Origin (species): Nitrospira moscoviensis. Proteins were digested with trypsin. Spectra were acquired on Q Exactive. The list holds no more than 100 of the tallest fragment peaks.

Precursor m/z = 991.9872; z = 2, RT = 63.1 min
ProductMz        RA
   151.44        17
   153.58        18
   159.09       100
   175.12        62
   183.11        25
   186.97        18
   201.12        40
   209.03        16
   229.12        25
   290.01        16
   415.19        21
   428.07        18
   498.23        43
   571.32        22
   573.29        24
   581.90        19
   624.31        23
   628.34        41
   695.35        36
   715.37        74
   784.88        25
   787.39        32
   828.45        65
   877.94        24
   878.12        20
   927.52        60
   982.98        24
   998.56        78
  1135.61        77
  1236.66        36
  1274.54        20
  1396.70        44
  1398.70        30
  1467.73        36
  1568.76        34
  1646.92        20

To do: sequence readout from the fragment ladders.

The 2+ precursor at m/z 991.9872 corresponds to a neutral mass of 1981.960 Da.

y-ion ladder, read starting at the C-terminus, from H2O plus a proton (19.018):
y1 175.12: +156.10 = R
y ion 571.32: +396.20 = a gap of unknown composition
y ion 628.34: +57.02 = G
y ion 715.37: +87.03 = S
y ion 828.45: +113.08 = L/I
y ion 927.52: +99.07 = V
y ion 998.56: +71.04 = A
y ion 1135.61: +137.05 = H
y ion 1236.66: +101.05 = T
y ion 1396.70: +160.04 = C(+57.02)
y ion 1467.73: +71.03 = A
y ion 1568.76: +101.03 = T
Taking the last y ion from MH+ leaves 414.21 = a gap of unknown composition

b ions, from the N-terminus, starting at a proton (1.007):
b2 229.12: +228.11 = possibly D + L/I, or E + V, or M + P
b3 415.19: +186.07 = W

Together the steps give <228.11>WTAC[Carbamidomethyl]THAVLSG<396.20>R, with each open stretch written as its mass. Leu and Ile weigh the same, so both are written L.

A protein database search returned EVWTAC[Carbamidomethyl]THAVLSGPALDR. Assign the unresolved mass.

Gap 228.11 -> EV (228.111)
Gap 396.20 -> PALD (396.201)
Whole peptide: calculated 1981.968 Da, measured 1981.960.

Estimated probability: 99%
Annotation: 175.12 is y1 +R, 571.32 is y5, 628.34 is y6 +G, 715.37 is y7 +S, 828.45 is y8 +L, 927.52 is y9 +V, 998.56 is y10 +A, 1135.61 is y11 +H, 1236.66 is y12 +T, 1396.70 is y13 +C[Carbamidomethyl], 1467.73 is y14 +A, 1568.76 is y15 +T, 784.88 is y15^2, 877.94 is y16^2 +W, 229.12 is b2 +EV, 415.19 is b3 +W, 498.23 is b4-18, 201.12 is a2, 982.98 is precursor-18^2, 159.09 is immonium W